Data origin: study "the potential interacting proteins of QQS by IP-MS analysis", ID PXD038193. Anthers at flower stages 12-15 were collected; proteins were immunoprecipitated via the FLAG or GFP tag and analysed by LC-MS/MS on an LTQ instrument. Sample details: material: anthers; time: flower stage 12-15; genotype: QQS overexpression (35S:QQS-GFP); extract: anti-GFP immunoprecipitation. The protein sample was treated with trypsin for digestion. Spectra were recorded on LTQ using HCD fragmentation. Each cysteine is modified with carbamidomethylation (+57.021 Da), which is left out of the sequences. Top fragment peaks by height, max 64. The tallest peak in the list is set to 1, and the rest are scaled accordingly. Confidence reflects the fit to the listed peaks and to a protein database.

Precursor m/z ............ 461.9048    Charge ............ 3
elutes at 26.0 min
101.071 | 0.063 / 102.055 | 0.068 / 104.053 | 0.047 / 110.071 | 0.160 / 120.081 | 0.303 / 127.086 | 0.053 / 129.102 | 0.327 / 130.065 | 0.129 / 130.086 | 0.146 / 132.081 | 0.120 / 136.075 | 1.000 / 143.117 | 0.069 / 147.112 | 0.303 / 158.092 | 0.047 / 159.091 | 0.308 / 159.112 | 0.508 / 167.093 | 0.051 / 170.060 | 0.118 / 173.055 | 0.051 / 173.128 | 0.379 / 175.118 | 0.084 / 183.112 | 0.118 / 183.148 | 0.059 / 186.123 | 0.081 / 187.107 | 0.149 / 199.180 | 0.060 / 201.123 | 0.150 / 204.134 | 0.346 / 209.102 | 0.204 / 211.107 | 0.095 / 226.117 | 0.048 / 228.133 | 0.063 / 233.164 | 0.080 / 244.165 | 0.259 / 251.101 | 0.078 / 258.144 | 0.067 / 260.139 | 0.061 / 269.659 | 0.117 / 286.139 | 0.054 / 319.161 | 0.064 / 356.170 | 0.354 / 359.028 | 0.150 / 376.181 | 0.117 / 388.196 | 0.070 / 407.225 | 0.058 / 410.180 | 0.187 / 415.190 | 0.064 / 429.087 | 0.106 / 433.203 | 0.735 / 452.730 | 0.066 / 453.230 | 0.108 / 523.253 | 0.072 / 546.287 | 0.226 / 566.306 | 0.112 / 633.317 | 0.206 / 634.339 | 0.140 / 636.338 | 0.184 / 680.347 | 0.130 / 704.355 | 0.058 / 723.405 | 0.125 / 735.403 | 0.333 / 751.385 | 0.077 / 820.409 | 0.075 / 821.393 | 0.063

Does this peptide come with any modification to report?
None.

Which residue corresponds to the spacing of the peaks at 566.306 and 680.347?
Peak-to-peak difference 114.041; matches asparagine (N), residue mass 114.043.

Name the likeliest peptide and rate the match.
AHFPINASIGGDGK [confident]

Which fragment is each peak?
433.203 y5; 356.170 b3; 204.134 y2; 129.102 y1-H2O; 120.081 F immonium; 147.112 y1; 546.287 y6; 633.317 y7; 209.102 b2; 110.071 H immonium; 187.107 y2-NH3; 130.086 y1-NH3; 680.347 b6; 376.181 y4; 566.306 b5; 186.123 y2-H2O; 751.385 b7; 820.409 b8-H2O; 258.144 SIG internal; 319.161 y3; 415.190 y5-H2O; 228.133 IGG internal; 821.393 b8-NH3; 704.355 y8